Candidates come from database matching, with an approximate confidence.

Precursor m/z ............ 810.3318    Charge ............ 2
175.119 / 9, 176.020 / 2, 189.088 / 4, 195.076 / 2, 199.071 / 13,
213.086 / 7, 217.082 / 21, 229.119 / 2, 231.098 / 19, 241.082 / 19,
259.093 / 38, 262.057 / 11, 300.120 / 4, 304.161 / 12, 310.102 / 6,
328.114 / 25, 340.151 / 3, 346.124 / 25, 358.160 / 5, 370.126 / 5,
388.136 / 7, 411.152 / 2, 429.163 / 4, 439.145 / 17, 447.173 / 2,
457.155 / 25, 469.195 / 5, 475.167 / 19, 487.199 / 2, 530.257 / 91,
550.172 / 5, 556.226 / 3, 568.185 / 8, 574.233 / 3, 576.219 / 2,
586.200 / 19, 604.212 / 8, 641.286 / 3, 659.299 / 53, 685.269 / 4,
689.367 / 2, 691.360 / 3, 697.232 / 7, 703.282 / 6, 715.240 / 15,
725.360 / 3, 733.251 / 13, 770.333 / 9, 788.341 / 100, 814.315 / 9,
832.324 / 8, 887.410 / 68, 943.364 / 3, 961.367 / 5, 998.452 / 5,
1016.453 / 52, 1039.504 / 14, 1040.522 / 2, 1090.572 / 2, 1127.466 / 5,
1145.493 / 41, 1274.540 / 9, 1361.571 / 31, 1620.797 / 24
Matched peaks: y1 175.119 | int. ES-CO 189.088 | int. ES-H2O 199.071 | int. ES 217.082 | int. EV 229.119 | a2 231.098 | b2-H2O 241.082 | b2 259.093 | y2 304.161 | b3-H2O 328.114 | int. EEV-H2O 340.151 | b3 346.124 | int. EEV 358.160 | int. EEE-H2O 370.126 | int. EEE 388.136 | a4 447.173 | b4-H2O 457.155 | b4 475.167 | y4 530.257 | a5 576.219 | b5-H2O 586.200 | b5 604.212 | y5-H2O 641.286 | y5 659.299 | b6-H2O 715.240 | b6 733.251 | y6-H2O 770.333 | y6 788.341 | b7-H2O 814.315 | b7 832.324 | y7 887.410 | b8 961.367 | y8-H2O 998.452 | y8 1016.453 | y9 1145.493 | y10 1274.540 | y11 1361.571
Ranked matches:
1. EESEEEVEEPEER (0.99)
Formula: C64H98N16O33
Theoretical neutral mass: 1618.6482 Da
Precursor error: +0.5 ppm
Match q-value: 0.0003
Protein's organism: Homo sapiens
Measured neutral mass: 1618.649 Da
Specificity: one end was not made by the enzyme
Order not shown by the fragments: P10-E11

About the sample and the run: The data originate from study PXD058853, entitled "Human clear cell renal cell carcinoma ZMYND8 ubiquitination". The sample derives from Homo sapiens. Protein digestion was performed with trypsin. MS used: LTQ Orbitrap Elite. Multiply charged fragments may be listed at their singly charged m/z, since the data were charge-deconvoluted.